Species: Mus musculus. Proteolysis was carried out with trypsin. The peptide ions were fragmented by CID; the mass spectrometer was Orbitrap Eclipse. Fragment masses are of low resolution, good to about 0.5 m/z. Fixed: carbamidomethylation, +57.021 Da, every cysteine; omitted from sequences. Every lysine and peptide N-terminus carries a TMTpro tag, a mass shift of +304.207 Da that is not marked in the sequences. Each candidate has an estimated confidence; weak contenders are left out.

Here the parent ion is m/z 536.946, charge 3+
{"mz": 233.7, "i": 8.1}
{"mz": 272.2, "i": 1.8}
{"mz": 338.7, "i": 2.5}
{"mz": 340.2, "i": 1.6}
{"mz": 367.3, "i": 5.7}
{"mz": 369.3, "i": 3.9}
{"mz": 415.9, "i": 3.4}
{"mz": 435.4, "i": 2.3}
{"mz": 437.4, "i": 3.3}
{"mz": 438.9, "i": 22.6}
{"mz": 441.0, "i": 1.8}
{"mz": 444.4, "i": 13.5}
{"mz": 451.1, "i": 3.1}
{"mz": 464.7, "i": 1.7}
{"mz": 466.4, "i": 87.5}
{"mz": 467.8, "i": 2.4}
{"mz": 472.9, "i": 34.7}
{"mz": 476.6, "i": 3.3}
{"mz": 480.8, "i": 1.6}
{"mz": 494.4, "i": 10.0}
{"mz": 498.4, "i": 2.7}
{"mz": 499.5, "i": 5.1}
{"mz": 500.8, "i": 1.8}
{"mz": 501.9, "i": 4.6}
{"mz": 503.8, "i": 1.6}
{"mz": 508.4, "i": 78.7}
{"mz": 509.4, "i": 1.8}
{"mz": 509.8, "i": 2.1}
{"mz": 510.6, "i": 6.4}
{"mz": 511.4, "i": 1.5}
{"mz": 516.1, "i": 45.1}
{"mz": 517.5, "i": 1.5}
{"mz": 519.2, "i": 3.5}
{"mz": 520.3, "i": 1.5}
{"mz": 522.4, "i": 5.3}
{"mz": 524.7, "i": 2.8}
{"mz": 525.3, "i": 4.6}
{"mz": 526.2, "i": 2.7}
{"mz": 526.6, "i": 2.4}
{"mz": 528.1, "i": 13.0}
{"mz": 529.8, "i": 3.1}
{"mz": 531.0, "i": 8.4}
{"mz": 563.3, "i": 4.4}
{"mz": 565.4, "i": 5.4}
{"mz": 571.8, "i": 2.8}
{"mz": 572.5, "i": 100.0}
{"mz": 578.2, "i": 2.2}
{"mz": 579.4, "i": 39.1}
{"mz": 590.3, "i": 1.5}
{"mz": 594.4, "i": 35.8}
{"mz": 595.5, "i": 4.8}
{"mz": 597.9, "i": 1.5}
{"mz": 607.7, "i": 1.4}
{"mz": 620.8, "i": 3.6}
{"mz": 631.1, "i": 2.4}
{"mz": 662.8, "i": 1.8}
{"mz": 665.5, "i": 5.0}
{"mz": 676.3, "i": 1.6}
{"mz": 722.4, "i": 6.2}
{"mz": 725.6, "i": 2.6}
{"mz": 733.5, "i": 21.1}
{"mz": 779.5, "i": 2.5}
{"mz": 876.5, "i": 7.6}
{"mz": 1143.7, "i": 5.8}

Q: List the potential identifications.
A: GGCPGPGGAGAPPPR
Confidence: high
Competing matches: none

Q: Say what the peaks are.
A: 572.5 is b11 2+; 466.4 is y4; 508.4 is b9 2+; 516.1 is y12 2+; 579.4 is b3; 594.4 is y6; 472.9 is b8 2+; 438.9 is y10 2+; 733.5 is b5; 444.4 is b7 2+; 528.1 is b10-H2O 2+; 531.0 is parent-H2O 3+; 233.7 is y4 2+; 876.5 is y10; 722.4 is y8; 1143.7 is b11; 499.5 is b9-H2O 2+; 665.5 is y7; 595.5 is y6 13C; 369.3 is y3; 620.8 is b12 2+; 779.5 is y9; 435.4 is b7-H2O 2+

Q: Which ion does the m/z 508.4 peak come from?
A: The signal at m/z 508.4 is annotated b9 2+: the first 9 residues (GGCPGPGGA), charge 2+.

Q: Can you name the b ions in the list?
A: b3, b5, b7, b8, b9, b11 and b12.